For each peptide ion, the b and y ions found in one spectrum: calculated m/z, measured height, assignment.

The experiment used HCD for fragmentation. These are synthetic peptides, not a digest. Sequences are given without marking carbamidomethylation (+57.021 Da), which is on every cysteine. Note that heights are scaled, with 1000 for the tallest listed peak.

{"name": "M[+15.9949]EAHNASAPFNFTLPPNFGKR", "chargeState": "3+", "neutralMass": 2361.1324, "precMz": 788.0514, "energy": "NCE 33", "data": [[175.119,79,"y1+"],[277.085,20,"b2+"],[348.122,18,"b3+"],[359.703,54,"y6++"],[408.230,369,"y7++"],[414.669,23,"b8++"],[463.195,63,"b9++"],[464.772,14,"y8++"],[485.181,21,"b4+"],[536.729,20,"b10++"],[593.751,46,"b11++"],[599.224,31,"b5+"],[621.347,27,"y5+"],[667.285,84,"b12++"],[670.261,61,"b6+"],[717.809,22,"b13++"],[718.399,137,"y6+"],[757.293,58,"b7+"],[815.452,1000,"y7+"],[828.331,359,"b8+"],[928.536,156,"y8+"],[1029.584,146,"y9+"],[1072.452,58,"b10+"],[1176.652,43,"y10+"],[1186.495,65,"b11+"],[1290.695,35,"y11+"]]}

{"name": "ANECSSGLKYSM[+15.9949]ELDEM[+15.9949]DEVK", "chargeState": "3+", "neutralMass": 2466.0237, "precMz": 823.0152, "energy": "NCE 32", "data": [[147.113,399,"y1+"],[186.087,1000,"b2+"],[246.181,335,"y2+"],[315.130,518,"b3+"],[375.224,85,"y3+"],[441.181,63,"y7++"],[490.251,137,"y4+"],[637.286,158,"y5+"],[766.329,294,"y6+"],[824.858,110,"y13++"],[881.356,520,"y7+"],[909.910,137,"y15++"],[953.426,160,"y16++"],[994.440,235,"y8+"],[996.942,230,"y17++"],[1076.958,272,"y18++"],[1123.482,144,"y9+"],[1141.479,100,"y19++"],[1270.518,72,"y10+"],[1357.550,151,"y11+"],[1520.613,119,"y12+"]]}

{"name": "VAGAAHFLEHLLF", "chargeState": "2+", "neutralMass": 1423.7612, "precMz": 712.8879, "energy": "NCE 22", "data": [[166.086,55,"y1+"],[171.113,9,"b2+"],[228.134,6,"b3+"],[279.170,68,"y2+"],[299.171,15,"b4+"],[370.208,15,"b5+"],[392.254,10,"y3+"],[507.267,29,"b6+"],[517.264,194,"b10++"],[528.287,23,"y8++"],[529.313,25,"y4+"],[573.806,810,"b11++"],[627.835,74,"y11++"],[630.348,1000,"b12++"],[654.336,18,"b7+"],[658.356,20,"y5+"],[663.354,28,"y12++"],[767.420,20,"b8+"],[771.440,12,"y6+"],[896.462,34,"b9+"],[918.508,17,"y7+"],[1033.521,43,"b10+"],[1055.567,35,"y8+"],[1146.605,134,"b11+"],[1254.663,9,"y11+"],[1259.690,28,"b12+"]]}

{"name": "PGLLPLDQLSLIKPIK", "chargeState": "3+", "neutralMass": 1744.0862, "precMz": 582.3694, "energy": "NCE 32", "data": [[147.113,229,"y1+"],[155.081,293,"b2+"],[268.166,746,"b3+"],[356.260,46,"y6++"],[357.250,572,"y3+"],[381.250,573,"b4+"],[399.776,148,"y7++"],[478.302,140,"b5+"],[485.345,251,"y4+"],[577.861,78,"y10++"],[591.386,154,"b6+"],[598.429,227,"y5+"],[634.403,64,"y11++"],[682.929,1000,"y12++"],[706.413,116,"b7+"],[711.513,207,"y6+"],[739.471,216,"y13++"],[798.545,684,"y7+"],[834.472,269,"b8+"],[911.629,185,"y8+"],[1039.687,64,"y9+"],[1154.714,100,"y10+"],[1364.851,75,"y12+"]]}

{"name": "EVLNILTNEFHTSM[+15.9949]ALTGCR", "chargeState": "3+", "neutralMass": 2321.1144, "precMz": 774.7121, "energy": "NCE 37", "data": [[175.119,236,"y1+"],[229.118,1000,"b2+"],[335.150,44,"y2+"],[342.202,203,"b3+"],[392.171,303,"y3+"],[456.245,219,"b4+"],[493.219,402,"y4+"],[569.329,108,"b5+"],[575.261,216,"y10++"],[606.303,201,"y5+"],[648.795,84,"y11++"],[677.340,315,"y6+"],[713.316,87,"y12++"],[770.338,68,"y13++"],[820.861,155,"y14++"],[824.375,103,"y7+"],[877.403,209,"y15++"],[911.407,262,"y8+"],[933.945,47,"y16++"],[990.967,59,"y17++"],[1012.455,405,"y9+"],[1149.514,270,"y10+"],[1296.582,79,"y11+"]]}

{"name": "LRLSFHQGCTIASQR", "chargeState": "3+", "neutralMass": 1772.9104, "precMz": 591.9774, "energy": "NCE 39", "data": [[175.119,686,"y1+"],[270.192,114,"b2+"],[303.178,93,"y2+"],[377.722,249,"b6++"],[383.277,34,"b3+"],[390.210,261,"y3+"],[441.751,271,"b7++"],[461.247,777,"y4+"],[470.309,102,"b4+"],[550.277,92,"b9++"],[574.331,382,"y5+"],[579.278,56,"y10++"],[600.801,68,"b10++"],[617.377,1000,"b5+"],[675.378,462,"y6+"],[754.436,786,"b6+"],[835.409,280,"y7+"],[882.494,39,"b7+"],[892.431,908,"y8+"],[939.516,34,"b8+"],[1020.489,271,"y9+"]]}

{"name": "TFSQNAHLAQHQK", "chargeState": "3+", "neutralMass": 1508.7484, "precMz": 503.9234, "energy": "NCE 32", "data": [[147.113,33,"y1+"],[249.123,122,"b2+"],[275.171,70,"y2+"],[336.155,5,"b3+"],[362.709,4,"y6++"],[412.230,82,"y3+"],[431.238,50,"y7++"],[466.757,25,"y8++"],[523.778,110,"y9++"],[540.289,36,"y4+"],[549.770,16,"b10++"],[587.807,45,"y10++"],[611.326,150,"y5+"],[631.323,1000,"y11++"],[704.858,137,"y12++"],[724.410,130,"y6+"],[861.469,122,"y7+"],[932.506,49,"y8+"],[970.474,3,"b9+"],[1046.549,67,"y9+"]]}